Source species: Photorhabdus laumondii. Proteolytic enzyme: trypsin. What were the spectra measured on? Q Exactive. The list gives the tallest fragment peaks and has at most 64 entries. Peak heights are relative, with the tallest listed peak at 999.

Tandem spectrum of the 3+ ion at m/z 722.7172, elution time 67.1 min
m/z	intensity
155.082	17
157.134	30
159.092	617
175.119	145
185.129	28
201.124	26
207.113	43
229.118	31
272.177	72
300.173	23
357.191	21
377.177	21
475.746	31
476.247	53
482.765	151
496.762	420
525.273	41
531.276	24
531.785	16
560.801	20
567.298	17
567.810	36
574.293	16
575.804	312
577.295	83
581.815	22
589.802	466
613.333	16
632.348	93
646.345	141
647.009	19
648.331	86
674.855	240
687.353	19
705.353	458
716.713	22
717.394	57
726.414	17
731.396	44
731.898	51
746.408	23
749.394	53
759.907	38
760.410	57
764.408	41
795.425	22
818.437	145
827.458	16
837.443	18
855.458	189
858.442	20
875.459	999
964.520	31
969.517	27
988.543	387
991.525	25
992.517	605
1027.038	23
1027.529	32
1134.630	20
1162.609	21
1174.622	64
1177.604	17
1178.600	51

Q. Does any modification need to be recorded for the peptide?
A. Modifications to report: none.

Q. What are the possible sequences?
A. LDLDRIEHWIGLGATVSDR (99%)

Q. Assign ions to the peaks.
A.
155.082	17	none
157.134	30	none
159.092	617	immonium W
175.119	145	y_1
185.129	28	none
201.124	26	a_2
207.113	43	none
229.118	31	b_2
272.177	72	int(WI-CO)
300.173	23	int(WI)
357.191	21	int(WIG)
377.177	21	y_3
475.746	31	none
476.247	53	y_4
482.765	151	none
496.762	420	b_8^2
525.273	41	none
531.276	24	none
531.785	16	none
560.801	20	none
567.298	17	none
567.810	36	none
574.293	16	none
575.804	312	none
577.295	83	y_5
581.815	22	none
589.802	466	b_9^2
613.333	16	b_5
632.348	93	none
646.345	141	b_10^2
647.009	19	none
648.331	86	y_6
674.855	240	b_11^2
687.353	19	none
705.353	458	y_7
716.713	22	parent-H2O^3
717.394	57	none
726.414	17	b_6
731.396	44	b_12^2
731.898	51	b_12^2 iso1
746.408	23	none
749.394	53	none
759.907	38	b_13^2
760.410	57	b_13^2 iso1
764.408	41	none
795.425	22	b_14^2
818.437	145	y_8
827.458	16	a_7
837.443	18	b_7-H2O
855.458	189	b_7
858.442	20	none
875.459	999	y_9
964.520	31	a_8
969.517	27	y_17^2
988.543	387	y_10
991.525	25	none
992.517	605	b_8
1027.038	23	none
1027.529	32	none
1134.630	20	none
1162.609	21	none
1174.622	64	y_11
1177.604	17	none
1178.600	51	b_9

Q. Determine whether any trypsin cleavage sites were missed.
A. The peptide has 1, after R5.